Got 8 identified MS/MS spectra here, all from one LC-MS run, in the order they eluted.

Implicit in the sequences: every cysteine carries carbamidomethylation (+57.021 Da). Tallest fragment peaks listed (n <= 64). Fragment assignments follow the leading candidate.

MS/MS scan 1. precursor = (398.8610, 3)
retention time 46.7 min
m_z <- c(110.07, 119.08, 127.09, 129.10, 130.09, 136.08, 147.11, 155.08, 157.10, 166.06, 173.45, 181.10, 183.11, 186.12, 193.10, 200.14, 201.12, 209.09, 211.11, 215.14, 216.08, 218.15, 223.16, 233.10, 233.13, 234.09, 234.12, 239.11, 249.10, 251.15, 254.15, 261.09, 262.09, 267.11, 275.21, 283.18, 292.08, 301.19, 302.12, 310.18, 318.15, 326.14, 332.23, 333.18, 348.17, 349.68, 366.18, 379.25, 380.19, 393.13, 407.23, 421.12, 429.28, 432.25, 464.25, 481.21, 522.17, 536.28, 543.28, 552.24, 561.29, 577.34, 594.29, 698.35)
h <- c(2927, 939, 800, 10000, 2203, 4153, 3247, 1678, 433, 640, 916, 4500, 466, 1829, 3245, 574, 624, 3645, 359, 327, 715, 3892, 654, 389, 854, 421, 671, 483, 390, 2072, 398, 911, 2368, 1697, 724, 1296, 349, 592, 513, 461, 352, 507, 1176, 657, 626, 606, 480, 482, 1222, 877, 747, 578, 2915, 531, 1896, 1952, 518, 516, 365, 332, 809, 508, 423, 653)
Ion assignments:
- 147.11: y1
- 275.21: y2
- 332.23: y3
- 429.28: y4
- 215.14: y4(2+)
- 262.09: b2
- 393.13: b3
- 522.17: b4
- 129.10: y1-H2O
- 130.09: y1-NH3
- 234.09: a2
Shortlist:
1. TCMELMPGKK (confident, 99%)
Modifications: only the fixed ones
Probable second peptide in the scan: EPGVLHEVDAK/3 at m/z 398.54, with y2 218.15, y3 333.18, y4 432.25, y5 561.29, y6 698.35

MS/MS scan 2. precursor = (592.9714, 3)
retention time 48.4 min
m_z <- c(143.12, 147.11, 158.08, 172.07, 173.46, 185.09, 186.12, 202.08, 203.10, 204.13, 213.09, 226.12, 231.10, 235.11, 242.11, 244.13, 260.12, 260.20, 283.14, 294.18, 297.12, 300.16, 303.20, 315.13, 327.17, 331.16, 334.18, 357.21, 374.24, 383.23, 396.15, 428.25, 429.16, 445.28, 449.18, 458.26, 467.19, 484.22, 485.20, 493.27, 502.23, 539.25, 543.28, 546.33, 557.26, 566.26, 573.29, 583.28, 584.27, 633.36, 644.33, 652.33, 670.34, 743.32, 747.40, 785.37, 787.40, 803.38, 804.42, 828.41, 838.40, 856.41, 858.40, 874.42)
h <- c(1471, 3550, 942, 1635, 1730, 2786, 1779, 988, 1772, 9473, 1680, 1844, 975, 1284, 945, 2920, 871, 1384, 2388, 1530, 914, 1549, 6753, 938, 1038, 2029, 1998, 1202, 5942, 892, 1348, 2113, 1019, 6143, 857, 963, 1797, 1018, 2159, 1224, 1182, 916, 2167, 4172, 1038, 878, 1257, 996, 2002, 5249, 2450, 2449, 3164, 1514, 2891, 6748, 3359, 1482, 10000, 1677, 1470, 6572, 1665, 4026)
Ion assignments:
- 147.11: y1
- 204.13: y2
- 303.20: y3
- 374.24: y4
- 445.28: y5
- 546.33: y6
- 633.36: y7
- 747.40: y8
- 804.42: y9
- 231.10: b2
- 803.38: b7
- 874.42: b8
- 787.40: b16(2+)
- 186.12: y2-H2O
- 357.21: y4-NH3
- 428.25: y5-NH3
- 213.09: b2-H2O
- 429.16: b4-H2O
- 557.26: b5-H2O
- 670.34: b6-H2O
- 785.37: b7-H2O
- 856.41: b8-H2O
- 203.10: a2
- 172.07: internal-GN
- 202.08: internal-NS
- 242.11: internal-STA-H2O
- 244.13: internal-DK
- 260.12: internal-STA
- 300.16: internal-LDA
- 331.16: internal-STAA
- 458.26: internal-TDKL
Shortlist:
1. ETTDKLDAVGNSTAAVGK (confident, 99%)
Modifications: none

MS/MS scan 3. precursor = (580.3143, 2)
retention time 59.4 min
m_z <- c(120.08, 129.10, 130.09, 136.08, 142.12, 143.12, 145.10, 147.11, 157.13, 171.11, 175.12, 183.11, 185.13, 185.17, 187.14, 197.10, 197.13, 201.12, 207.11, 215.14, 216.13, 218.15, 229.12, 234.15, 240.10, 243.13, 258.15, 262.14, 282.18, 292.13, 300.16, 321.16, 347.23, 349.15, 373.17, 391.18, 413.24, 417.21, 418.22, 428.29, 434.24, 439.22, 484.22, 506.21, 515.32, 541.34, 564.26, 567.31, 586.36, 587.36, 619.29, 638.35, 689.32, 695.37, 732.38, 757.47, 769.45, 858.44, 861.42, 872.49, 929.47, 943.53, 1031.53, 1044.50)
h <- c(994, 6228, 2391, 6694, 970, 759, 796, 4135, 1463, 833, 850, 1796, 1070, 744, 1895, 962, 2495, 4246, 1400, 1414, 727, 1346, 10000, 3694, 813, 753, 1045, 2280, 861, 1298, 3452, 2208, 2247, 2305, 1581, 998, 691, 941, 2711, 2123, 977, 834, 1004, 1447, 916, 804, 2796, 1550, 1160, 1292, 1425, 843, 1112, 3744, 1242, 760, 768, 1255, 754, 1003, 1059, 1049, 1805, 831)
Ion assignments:
- 147.11: y1
- 262.14: y2
- 391.18: y3
- 506.21: y4
- 619.29: y5
- 732.38: y6
- 861.42: y7
- 1031.53: y9
- 541.34: b5
- 769.45: b7
- 129.10: y1-H2O
- 130.09: y1-NH3
- 373.17: y3-H2O
- 282.18: b3-NH3
Shortlist:
1. KGLEILDEDK (confident, 99%)
Modifications: none
Probable second peptide in the scan: IDAYGAGYISK/2 at m/z 579.30, with b2 229.12, y2 234.15, b3 300.16, y3 347.23, y5 567.31, y6 638.35, y7 695.37, y8 858.44, y9 929.47, y10 1044.50

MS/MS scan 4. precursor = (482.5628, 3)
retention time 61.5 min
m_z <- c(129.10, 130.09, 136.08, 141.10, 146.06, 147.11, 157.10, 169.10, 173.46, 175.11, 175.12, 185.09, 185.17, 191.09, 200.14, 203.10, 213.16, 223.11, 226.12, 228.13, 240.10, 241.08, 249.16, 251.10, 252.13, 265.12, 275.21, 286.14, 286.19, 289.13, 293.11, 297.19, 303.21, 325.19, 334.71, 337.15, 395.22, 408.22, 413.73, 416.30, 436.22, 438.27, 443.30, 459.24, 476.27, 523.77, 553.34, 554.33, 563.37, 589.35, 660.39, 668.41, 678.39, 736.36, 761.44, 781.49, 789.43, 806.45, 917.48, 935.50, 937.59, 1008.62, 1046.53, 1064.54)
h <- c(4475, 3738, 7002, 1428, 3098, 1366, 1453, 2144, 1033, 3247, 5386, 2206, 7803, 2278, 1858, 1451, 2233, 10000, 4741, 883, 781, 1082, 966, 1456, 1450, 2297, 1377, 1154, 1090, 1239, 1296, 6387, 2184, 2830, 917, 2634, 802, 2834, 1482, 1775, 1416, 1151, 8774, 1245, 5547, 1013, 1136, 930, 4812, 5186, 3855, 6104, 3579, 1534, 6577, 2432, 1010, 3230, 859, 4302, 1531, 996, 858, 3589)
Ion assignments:
- 175.12: y1
- 303.21: y2
- 416.30: y3
- 563.37: y4
- 678.39: y5
- 806.45: y6
- 935.50: y7
- 1064.54: y8
- 286.19: y2-NH3
- 200.14: y3-NH3(2+)
- 660.39: y5-H2O
- 789.43: y6-NH3
- 395.22: y6-NH3(2+)
- 917.48: y7-H2O
- 459.24: y7-H2O(2+)
- 1046.53: y8-H2O
- 523.77: y8-H2O(2+)
- 191.09: a2
- 136.08: Y immonium
Shortlist:
1. MSYEEQDFIKR (confident, 99%)
Modifications: none

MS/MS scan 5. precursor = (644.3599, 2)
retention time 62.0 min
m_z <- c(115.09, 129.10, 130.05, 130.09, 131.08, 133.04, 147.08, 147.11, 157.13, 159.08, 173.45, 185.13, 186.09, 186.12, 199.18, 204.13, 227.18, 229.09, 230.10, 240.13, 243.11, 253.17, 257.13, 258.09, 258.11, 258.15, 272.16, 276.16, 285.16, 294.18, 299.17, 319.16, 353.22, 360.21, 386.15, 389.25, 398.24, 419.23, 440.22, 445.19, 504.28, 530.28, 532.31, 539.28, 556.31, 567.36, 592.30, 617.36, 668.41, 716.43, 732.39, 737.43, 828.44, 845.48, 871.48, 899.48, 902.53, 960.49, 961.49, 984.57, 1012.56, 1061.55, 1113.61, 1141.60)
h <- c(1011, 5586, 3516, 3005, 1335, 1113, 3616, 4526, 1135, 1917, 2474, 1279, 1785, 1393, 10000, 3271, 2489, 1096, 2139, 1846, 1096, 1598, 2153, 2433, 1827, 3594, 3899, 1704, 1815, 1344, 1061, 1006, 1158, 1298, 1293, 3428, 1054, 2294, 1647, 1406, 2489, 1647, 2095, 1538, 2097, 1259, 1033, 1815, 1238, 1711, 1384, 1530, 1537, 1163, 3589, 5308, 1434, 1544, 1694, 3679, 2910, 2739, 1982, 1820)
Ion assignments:
- 147.11: y1
- 276.16: y2
- 567.36: b5
- 668.41: b6
- 828.44: b7
- 899.48: b8
- 1012.56: b9
- 1141.60: b10
- 129.10: y1-H2O
- 130.09: y1-NH3
- 258.15: y2-H2O
- 253.17: b2-NH3
- 871.48: a8
- 984.57: a9
- 1113.61: a10
- 133.04: C(cam) immonium
Shortlist:
1. IRSPLTCALEK (confident, 99%)
Modifications: only the fixed ones

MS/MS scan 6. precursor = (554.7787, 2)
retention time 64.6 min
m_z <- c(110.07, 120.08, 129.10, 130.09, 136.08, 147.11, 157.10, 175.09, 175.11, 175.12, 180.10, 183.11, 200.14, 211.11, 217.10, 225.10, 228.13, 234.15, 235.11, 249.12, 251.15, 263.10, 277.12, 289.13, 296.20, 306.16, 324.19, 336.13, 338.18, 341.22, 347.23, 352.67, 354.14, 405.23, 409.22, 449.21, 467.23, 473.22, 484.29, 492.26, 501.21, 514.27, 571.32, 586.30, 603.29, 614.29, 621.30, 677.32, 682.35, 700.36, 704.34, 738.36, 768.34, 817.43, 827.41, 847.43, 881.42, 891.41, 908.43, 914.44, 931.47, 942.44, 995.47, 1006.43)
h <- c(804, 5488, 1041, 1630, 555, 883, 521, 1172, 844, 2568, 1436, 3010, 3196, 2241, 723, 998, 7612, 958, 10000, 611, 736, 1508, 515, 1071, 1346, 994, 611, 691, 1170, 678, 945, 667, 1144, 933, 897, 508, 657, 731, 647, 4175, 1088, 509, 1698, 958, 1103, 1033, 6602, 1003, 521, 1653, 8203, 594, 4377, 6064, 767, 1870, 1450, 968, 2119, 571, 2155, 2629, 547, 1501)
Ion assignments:
- 175.12: y1
- 306.16: y2
- 405.23: y3
- 492.26: y4
- 621.30: y5
- 768.34: y6
- 881.42: y7
- 995.47: y8
- 228.13: b2
- 341.22: b3
- 289.13: y2-NH3
- 603.29: y5-H2O
- 704.34: y6-CH4SO
- 817.43: y7-CH4SO
- 931.47: y8-CH4SO
- 211.11: b2-NH3
- 324.19: b3-NH3
- 200.14: a2
Shortlist:
1. LNIM(+15.99)ESVMR (confident, 99%)
Modifications: oxidation on M4

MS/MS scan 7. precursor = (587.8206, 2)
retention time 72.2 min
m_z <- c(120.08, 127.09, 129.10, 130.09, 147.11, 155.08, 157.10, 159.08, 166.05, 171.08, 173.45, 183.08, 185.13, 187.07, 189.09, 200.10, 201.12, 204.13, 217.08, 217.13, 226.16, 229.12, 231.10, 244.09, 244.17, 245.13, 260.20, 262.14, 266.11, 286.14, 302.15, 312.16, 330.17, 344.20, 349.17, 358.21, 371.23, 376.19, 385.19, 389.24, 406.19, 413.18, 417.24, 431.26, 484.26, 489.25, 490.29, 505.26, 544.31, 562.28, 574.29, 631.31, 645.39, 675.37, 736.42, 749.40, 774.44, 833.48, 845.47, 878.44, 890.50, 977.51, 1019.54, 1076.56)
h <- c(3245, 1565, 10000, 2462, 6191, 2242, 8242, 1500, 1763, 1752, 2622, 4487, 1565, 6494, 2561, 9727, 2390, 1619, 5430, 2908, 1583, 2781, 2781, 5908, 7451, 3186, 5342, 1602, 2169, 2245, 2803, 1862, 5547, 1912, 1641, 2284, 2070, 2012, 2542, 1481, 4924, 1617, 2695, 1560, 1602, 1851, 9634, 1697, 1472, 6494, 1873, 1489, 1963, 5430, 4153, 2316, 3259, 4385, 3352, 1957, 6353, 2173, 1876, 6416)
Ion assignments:
- 147.11: y1
- 262.14: y2
- 349.17: y3
- 406.19: y4
- 505.26: y5
- 562.28: y6
- 675.37: y7
- 774.44: y8
- 845.47: y9
- 217.08: b2
- 330.17: b3
- 129.10: y1-H2O
- 130.09: y1-NH3
- 312.16: b3-H2O
- 189.09: a2
Shortlist:
1. TDLAVLGVGSDK (confident, 99%)
Modifications: none
Probable second peptide in the scan: AQVEFIMNPK/2 at m/z 588.81, with b2 200.10, y2 244.17, y3 358.21, y4 489.25, y6 749.40, y7 878.44, y8 977.51

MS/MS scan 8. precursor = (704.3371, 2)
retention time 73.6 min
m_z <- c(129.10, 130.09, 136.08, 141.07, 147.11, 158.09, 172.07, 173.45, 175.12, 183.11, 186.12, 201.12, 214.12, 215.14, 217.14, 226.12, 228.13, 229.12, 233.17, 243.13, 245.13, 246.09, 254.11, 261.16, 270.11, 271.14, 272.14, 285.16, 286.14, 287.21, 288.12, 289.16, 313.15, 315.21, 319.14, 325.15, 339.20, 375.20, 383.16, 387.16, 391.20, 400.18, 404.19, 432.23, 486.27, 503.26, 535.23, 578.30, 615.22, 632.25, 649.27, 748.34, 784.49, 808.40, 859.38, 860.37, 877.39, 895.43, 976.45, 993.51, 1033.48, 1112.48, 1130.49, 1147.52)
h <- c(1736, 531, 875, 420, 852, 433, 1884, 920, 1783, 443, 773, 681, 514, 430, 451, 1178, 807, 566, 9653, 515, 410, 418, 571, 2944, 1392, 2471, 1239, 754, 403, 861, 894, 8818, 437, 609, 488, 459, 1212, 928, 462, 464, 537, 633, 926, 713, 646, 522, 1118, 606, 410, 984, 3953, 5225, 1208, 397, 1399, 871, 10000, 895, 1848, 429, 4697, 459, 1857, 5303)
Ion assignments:
- 175.12: y1
- 289.16: y2
- 404.19: y3
- 535.23: y4
- 649.27: y5
- 748.34: y6
- 877.39: y7
- 976.45: y8
- 1033.48: y9
- 1147.52: y10
- 261.16: b2
- 375.20: b3
- 432.23: b4
- 158.09: y1-NH3
- 272.14: y2-NH3
- 387.16: y3-NH3
- 632.25: y5-NH3
- 859.38: y7-H2O
- 860.37: y7-NH3
- 1130.49: y10-NH3
- 233.17: a2
- 172.07: internal-NG
- 186.12: internal-VN-CO
- 201.12: internal-VE-CO
- 214.12: internal-VN
- 228.13: internal-LN
- 229.12: internal-VE
- 246.09: internal-NM
- 271.14: internal-NGV
- 285.16: internal-LNG
- 286.14: internal-GVE
- 400.18: internal-NGVE
Shortlist:
1. FLNGVEVNMDNR (confident, 99%)
Modifications: none
Probable second peptide in the scan: ASELLSSAFGANNK/2 at m/z 704.86, with y1 147.11, b3 288.12, y5 503.26, y8 808.40, y9 895.43

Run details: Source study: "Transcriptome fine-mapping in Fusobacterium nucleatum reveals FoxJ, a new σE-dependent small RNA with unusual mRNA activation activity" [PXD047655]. Organism: Fusobacterium nucleatum subsp. nucleatum ATCC 23726. The sample: strain: ATCC 23726; material: cells; genome: NZ_CP028109.1. The protein sample was treated with trypsin for digestion. Spectra were acquired by HCD fragmentation; the instrument was Orbitrap Fusion.